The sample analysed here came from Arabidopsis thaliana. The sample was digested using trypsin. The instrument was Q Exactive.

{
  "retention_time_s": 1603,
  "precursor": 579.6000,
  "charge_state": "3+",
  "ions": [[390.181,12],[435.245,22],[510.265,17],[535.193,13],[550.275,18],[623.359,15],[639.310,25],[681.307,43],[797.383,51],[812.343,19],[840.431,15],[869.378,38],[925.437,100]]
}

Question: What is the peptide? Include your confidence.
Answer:
* [Gln->pyro-Glu]-QLREETGAGMMDC[Carbamidomethyl]KK (confidence 99%)

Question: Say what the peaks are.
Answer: 435.245 (y3); 550.275 (y4); 681.307 (y5); 812.343 (y6); 869.378 (y7); 510.265 (b4); 639.310 (b5); 797.383 (b7); 925.437 (b9); 390.181 (b7-18(2+))